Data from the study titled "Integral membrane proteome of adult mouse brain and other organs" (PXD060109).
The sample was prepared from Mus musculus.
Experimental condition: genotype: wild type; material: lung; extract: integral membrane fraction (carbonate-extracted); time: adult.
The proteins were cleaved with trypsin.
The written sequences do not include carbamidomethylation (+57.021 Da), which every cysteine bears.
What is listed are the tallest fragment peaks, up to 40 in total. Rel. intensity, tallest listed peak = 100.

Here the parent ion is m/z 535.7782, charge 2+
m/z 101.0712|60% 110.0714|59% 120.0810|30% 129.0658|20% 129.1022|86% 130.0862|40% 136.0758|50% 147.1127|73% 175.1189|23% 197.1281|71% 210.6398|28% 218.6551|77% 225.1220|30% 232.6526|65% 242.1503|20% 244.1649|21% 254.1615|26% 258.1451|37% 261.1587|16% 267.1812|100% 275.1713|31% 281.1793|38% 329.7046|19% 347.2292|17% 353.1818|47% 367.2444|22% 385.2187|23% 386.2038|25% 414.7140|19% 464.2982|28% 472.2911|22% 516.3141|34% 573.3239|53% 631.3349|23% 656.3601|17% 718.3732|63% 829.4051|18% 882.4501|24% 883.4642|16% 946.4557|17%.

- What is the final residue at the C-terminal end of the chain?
  Lysine, i.e. K.

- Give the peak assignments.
  147.1127 y1 +K | 275.1713 y2 +Q | 516.3141 y4 +LQ | 631.3349 y5 +D | 718.3732 y6 +S | 225.1220 b2 +(pyro)-QL | 353.1818 b3 +Q | 129.1022 y1-H2O | 130.0862 y1-NH3 | 258.1451 y2-NH3 | 385.2187 y3-H2O | 386.2038 y3-NH3 | 829.4051 y7-NH3 | 414.7140 y7-H2O++ | 197.1281 a2 | 101.0712 immonium Q

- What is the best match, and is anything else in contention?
  1) (pyro)-QLQSDLQQK	99%

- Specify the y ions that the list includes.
  y1, y2, y4, y5 and y6.